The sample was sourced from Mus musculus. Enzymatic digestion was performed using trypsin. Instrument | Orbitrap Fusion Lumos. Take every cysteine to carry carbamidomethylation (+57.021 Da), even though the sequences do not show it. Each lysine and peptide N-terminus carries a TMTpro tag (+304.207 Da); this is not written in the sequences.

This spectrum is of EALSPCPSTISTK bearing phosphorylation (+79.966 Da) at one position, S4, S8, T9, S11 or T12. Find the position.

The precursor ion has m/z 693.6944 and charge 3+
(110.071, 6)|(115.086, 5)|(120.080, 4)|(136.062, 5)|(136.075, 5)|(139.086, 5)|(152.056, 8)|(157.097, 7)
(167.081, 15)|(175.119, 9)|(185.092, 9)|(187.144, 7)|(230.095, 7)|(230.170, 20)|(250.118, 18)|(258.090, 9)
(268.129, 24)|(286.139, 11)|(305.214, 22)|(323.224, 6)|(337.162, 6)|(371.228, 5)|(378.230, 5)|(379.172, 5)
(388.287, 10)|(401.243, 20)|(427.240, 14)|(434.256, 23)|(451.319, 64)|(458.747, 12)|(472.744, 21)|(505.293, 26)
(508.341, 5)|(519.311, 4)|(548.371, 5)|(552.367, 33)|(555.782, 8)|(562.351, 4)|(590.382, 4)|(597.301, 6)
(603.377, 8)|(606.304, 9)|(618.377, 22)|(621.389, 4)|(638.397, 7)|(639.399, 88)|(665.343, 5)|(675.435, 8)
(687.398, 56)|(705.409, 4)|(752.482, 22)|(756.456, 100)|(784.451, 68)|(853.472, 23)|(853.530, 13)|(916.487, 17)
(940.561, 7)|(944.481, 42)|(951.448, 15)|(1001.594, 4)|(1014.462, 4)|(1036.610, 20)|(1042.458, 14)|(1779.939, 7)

Answer: S4 (EALS[+79.9663]PCPSTISTK). Agreement with y7++ at 519.311, y6 at 940.561 and b6 at 1042.458 is found for S4 but not for S8. The fragment evidence, y5 at 853.530, y6 at 940.561 and b6 at 1042.458, agrees with S4 but not with T9. Take y3 at 639.399, y4 at 752.482 and b6 at 1042.458: this evidence fits S4 and not S11.

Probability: 99%
Marked peaks:
  157.097 PS-CO internal
  167.081 PS-H2O internal
  185.092 PS internal
  230.095 PC-CO internal
  258.090 PC internal
  268.129 PST-H2O internal
  286.139 PST internal
  305.214 tag ion
  434.256 b1
  451.319 y1
  505.293 b2
  519.311 y7++
  552.367 y2
  590.382 a3
  618.377 b3
  621.389 y3-H2O
  639.399 y3
  687.398 b4-H3PO4
  752.482 y4
  784.451 b5-H3PO4
  853.530 y5
  940.561 y6
  944.481 b6-H3PO4
  1014.462 a6
  1042.458 b6